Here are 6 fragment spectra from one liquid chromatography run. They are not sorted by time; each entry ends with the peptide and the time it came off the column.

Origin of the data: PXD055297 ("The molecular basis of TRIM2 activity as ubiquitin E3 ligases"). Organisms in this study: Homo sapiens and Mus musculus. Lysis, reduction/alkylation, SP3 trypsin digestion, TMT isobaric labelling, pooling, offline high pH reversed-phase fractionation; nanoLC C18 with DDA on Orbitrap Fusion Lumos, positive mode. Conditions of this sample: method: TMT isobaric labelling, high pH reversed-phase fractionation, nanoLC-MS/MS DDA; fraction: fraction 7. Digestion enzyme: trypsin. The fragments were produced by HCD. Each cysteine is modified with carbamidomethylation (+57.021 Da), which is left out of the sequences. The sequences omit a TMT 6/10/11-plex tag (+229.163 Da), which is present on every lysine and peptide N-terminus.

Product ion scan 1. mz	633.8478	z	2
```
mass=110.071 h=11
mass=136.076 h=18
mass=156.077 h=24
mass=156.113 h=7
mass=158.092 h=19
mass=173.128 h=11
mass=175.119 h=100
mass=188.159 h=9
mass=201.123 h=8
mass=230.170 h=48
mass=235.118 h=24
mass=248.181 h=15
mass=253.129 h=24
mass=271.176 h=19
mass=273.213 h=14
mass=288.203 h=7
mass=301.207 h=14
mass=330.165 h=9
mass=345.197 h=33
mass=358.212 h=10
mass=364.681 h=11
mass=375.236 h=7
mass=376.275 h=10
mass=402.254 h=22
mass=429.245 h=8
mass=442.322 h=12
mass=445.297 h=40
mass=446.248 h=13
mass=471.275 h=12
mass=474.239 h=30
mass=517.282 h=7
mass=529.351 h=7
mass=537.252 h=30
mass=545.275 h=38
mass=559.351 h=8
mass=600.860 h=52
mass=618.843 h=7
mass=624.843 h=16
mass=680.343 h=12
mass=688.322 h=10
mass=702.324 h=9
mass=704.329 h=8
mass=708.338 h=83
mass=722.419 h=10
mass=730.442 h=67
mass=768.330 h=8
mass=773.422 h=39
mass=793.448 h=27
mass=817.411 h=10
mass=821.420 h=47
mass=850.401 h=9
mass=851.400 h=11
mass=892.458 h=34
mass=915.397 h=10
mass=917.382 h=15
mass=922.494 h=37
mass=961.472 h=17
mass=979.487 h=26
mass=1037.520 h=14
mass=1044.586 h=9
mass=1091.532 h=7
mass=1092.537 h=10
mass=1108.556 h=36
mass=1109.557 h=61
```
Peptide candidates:
#1 DEAYLASLR 99%
Fragment ions: 136.076 Imm-Y, 158.092 y1-NH3, 173.128 SL-CO internal, 175.119 y1, 201.123 SL internal, 230.170 intact tag, 271.176 y2-NH3, 288.203 y2, 345.197 b1, 358.212 y3-NH3, 375.236 y3, 429.245 y4-NH3, 446.248 a2, 474.239 b2, 517.282 a3, 545.275 b3, 559.351 y5, 624.843 precursor-H2O(2+), 680.343 a4, 708.338 b4, 722.419 y6, 793.448 y7, 821.420 b5, 892.458 b6, 922.494 y8, 961.472 b7-H2O, 979.487 b7
tR = 55.0 min

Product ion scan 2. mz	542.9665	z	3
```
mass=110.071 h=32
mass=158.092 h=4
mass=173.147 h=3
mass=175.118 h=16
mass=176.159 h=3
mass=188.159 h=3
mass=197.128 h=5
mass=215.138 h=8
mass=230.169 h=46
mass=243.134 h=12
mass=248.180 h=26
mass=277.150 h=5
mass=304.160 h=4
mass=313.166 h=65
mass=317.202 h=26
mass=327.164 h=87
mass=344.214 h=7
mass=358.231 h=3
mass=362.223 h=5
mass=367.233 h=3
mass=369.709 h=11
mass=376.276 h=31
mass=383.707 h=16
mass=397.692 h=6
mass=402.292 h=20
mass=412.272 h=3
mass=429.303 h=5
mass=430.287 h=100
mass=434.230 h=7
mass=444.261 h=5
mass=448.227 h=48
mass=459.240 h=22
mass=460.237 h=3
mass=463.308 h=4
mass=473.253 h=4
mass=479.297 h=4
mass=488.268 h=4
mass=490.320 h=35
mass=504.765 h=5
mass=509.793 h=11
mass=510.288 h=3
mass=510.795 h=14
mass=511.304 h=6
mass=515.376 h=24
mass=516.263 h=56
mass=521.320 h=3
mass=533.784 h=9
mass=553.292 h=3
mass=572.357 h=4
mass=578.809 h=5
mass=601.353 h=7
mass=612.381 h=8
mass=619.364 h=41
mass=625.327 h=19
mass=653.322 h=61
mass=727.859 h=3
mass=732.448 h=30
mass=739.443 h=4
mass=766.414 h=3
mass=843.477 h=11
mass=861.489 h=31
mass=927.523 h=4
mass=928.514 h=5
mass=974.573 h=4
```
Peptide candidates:
#1 NN[Deamidated]GHIELENK 99%
Fragment ions: 110.071 Imm-H, 215.138 IE-CO internal, 230.169 intact tag, 243.134 IE internal, 327.164 b4(2+), 344.214 b1, 376.276 y1, 383.707 b5(2+), 448.227 b6(2+), 459.240 b2, 488.268 a3, 490.320 y2, 504.765 b7(2+), 516.263 b3, 601.353 y3-H2O, 619.364 y3, 625.327 a4, 653.322 b4, 732.448 y4, 766.414 b5, 843.477 y5-H2O, 861.489 y5, 974.573 y6
tR = 36.0 min

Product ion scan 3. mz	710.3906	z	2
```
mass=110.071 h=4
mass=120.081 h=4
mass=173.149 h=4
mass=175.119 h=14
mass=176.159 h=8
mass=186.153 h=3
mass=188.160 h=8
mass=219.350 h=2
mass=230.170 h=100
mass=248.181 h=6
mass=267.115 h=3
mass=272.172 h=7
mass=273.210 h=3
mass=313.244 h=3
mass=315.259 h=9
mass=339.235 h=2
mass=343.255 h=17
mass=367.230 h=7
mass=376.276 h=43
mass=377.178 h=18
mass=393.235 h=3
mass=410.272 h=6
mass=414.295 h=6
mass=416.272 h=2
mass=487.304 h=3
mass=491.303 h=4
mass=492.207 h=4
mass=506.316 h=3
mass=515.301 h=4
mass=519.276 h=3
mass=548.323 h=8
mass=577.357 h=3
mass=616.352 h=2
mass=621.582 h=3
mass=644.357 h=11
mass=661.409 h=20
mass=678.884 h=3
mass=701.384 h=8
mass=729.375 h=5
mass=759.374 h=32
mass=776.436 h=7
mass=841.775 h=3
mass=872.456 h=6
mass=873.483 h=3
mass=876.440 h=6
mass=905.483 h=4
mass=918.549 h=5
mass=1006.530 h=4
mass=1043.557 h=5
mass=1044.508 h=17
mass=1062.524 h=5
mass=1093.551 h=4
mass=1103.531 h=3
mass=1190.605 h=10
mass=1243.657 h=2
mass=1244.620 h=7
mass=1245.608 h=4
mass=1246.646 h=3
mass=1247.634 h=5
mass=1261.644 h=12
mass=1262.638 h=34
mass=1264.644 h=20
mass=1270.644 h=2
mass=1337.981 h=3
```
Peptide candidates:
#1 PSTEDLGDK 99%
Fragment ions: 230.170 intact tag, 376.276 y1, 487.304 a3, 491.303 y2, 515.301 b3, 548.323 y3, 661.409 y4, 701.384 precursor-H2O(2+), 759.374 b5, 776.436 y5, 872.456 b6, 905.483 y6, 1006.530 y7, 1044.508 b8, 1093.551 y8
tR = 38.6 min

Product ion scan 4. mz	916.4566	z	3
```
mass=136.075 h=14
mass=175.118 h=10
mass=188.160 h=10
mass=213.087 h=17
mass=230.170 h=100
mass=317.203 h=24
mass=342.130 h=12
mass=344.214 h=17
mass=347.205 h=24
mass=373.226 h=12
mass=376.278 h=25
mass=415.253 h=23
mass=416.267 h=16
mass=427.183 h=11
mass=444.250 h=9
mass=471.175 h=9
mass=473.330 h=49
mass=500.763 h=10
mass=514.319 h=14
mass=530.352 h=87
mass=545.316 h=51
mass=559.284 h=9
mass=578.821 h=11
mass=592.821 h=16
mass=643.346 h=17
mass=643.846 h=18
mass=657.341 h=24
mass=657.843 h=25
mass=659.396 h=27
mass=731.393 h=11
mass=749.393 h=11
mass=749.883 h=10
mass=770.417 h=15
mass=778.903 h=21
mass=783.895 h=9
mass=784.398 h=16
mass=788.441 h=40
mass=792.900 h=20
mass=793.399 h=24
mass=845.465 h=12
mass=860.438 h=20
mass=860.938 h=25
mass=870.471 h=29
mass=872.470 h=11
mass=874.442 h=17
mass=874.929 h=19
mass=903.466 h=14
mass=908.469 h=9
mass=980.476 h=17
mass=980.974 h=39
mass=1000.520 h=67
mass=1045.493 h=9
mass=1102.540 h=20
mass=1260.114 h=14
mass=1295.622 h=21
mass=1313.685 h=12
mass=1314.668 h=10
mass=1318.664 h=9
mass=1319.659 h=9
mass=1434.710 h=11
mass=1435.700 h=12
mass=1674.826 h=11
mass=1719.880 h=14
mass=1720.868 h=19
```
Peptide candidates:
#1 SVEWRPAEEPSSYPDEEGPK 99%
Fragment ions: 136.075 Imm-Y, 213.087 PD internal, 230.170 intact tag, 317.203 b1, 342.130 PDE internal, 376.278 y1, 416.267 b2, 427.183 PAEE internal, 444.250 b5(2+), 471.175 PDEE internal, 473.330 y2, 500.763 y7(2+), 530.352 y3, 545.316 b3, 592.821 b8(2+), 657.341 b9(2+), 657.843 b9(2+) 13C, 659.396 y4, 731.393 b4, 749.393 b11(2+), 783.895 b12-H2O(2+), 784.398 b12-H2O(2+) 13C, 788.441 y5, 792.900 b12(2+), 793.399 b12(2+) 13C, 870.471 b5-NH3, 874.442 b13(2+), 903.466 y6, 980.476 b15(2+), 980.974 b15(2+) 13C, 1000.520 y7, 1313.685 b9, 1434.710 y11
tR = 54.2 min

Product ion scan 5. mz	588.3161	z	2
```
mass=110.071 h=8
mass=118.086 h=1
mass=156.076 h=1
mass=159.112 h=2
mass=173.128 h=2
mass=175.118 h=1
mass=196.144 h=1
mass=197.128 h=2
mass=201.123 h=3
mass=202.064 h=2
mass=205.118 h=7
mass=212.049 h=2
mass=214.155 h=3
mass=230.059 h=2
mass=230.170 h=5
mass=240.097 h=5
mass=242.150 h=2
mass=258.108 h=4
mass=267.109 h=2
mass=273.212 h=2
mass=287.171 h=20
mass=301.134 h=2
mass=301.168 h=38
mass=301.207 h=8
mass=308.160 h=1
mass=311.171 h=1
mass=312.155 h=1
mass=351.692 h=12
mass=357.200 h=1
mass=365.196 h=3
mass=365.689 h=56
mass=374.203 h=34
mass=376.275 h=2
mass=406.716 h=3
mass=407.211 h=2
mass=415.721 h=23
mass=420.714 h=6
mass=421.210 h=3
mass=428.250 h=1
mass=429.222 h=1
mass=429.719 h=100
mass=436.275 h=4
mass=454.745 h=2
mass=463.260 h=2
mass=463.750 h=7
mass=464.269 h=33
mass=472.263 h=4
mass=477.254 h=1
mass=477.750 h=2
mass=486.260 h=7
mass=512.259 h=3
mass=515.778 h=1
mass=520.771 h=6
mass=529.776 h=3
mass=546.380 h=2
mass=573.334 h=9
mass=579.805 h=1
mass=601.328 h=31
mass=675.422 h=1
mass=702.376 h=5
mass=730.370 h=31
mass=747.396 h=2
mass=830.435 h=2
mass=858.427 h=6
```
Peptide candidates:
#1 AYHEQLSV 99%
Fragment ions: 110.071 Imm-H, 118.086 y1, 173.128 LS-CO internal, 201.123 LS internal, 205.118 y2, 214.155 QL-CO internal, 230.170 intact tag, 240.097 EQ-H2O internal, 242.150 QL internal, 258.108 EQ internal, 267.109 HE internal, 273.212 a1, 301.207 b1, 365.689 b4(2+), 420.714 b5-H2O(2+), 428.250 y4-H2O, 429.719 b5(2+), 436.275 a2, 464.269 b2, 477.254 b6-H2O(2+), 477.750 b6-NH3(2+), 486.260 b6(2+), 520.771 b7-H2O(2+), 529.776 b7(2+), 573.334 a3, 579.805 precursor-NH3(2+), 601.328 b3, 702.376 a4, 730.370 b4, 830.435 a5, 858.427 b5
tR = 42.1 min

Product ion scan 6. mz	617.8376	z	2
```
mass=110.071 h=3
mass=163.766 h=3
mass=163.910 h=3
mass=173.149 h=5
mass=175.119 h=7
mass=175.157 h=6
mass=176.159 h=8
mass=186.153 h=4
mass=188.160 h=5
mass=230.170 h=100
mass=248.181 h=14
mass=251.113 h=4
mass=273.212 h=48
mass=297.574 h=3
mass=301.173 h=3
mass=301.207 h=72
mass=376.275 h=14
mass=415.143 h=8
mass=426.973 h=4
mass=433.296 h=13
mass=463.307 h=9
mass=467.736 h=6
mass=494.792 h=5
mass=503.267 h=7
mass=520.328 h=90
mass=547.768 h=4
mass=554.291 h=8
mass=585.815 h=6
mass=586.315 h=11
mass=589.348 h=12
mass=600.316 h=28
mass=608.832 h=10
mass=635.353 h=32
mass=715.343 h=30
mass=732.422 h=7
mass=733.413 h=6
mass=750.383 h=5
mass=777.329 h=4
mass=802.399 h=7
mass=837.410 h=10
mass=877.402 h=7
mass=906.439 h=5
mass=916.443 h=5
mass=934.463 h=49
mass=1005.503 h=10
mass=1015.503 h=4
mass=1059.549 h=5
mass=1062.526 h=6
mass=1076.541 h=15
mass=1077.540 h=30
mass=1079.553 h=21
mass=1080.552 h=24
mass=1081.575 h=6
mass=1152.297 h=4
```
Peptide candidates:
#1 APSDN[Deamidated]GSK 99%
Fragment ions: 230.170 intact tag, 273.212 a1, 301.207 b1, 376.275 y1, 415.143 PSDN[Deamidated] internal, 463.307 y2, 467.736 y7(2+), 520.328 y3, 600.316 b4, 608.832 precursor-H2O(2+), 635.353 y4, 715.343 b5, 750.383 y5, 837.410 y6, 916.443 y7-H2O, 934.463 y7
tR = 19.5 min